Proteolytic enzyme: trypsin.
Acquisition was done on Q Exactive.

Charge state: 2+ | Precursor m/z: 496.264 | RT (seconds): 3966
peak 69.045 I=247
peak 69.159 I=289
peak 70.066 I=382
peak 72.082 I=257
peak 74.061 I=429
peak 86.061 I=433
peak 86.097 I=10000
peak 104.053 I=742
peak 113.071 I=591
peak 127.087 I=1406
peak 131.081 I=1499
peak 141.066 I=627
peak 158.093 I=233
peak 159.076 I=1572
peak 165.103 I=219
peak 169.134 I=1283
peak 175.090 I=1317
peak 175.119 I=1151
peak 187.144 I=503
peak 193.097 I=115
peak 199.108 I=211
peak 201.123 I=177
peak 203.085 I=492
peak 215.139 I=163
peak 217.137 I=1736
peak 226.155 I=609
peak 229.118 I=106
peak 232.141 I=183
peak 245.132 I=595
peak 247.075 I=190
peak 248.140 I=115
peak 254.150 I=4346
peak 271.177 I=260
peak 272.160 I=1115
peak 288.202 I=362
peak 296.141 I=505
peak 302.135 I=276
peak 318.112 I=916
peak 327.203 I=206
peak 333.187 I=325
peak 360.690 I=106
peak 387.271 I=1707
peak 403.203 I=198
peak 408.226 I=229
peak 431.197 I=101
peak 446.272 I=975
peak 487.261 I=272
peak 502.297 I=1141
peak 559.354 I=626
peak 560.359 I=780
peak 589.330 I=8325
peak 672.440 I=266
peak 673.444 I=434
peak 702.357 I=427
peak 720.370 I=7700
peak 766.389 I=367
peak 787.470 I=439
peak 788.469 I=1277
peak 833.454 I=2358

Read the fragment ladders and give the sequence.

The precursor m/z of 496.264 at charge 2+ translates to a neutral mass of 990.513 Da.

Reading the y ions from the C-terminus, with water plus a proton (19.018) as the start:
y1 175.119: +156.101 = R
y2 288.202: +113.083 = L/I
y3 387.271: +99.069 = V
y4 502.297: +115.026 = D
y5 589.330: +87.033 = S
y6 720.370: +131.040 = M
y7 833.454: +113.084 = L/I
From: last y ion; to: whole peptide (MH+); difference: 158.07 = a gap that may be A + S, or G + T (this step gives no order)

b-ion ladder, read starting at the N-terminus, from a single proton (1.007):
b2 159.076: +158.069 = a gap that may be A + S, or G + T (this step gives no order)
b3 272.160: +113.084 = L/I
b4 403.203: +131.043 = M

Putting the steps together: <158.069>LMSDVLR. This is not a full sequence. Any L could be I.

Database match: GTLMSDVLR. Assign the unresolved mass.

158.069 = GT (calculated 158.069)
Whole peptide: calculated 990.517 Da, measured 990.513.

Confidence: high, 99%
Peak identities: 175.119 y(1), 288.202 y(2), 387.271 y(3), 502.297 y(4), 589.330 y(5), 720.370 y(6), 360.690 y(6)²⁺, 833.454 y(7), 159.076 b(2), 272.160 b(3), 403.203 b(4), 158.093 y(1)-NH3, 271.177 y(2)-NH3, 702.357 y(6)-H2O, 408.226 y(7)-H2O²⁺, 141.066 b(2)-H2O, 254.150 b(3)-H2O, 131.081 a(2), 487.261 p-H2O²⁺, 187.144 internal-TL-CO, 215.139 internal-TL, 217.137 internal-LM-CO, 245.132 internal-LM, 302.135 internal-SDV, 72.082 immonium V, 74.061 immonium T, 86.097 immonium L/I, 104.053 immonium M
Probably co-isolated: AMDLILTGR/2 at m/z 495.28, with 203.085 b(2), 232.141 y(2), 318.112 b(3), 333.187 y(3), 431.197 b(4), 446.272 y(4), 559.354 y(5), 672.440 y(6), 787.470 y(7)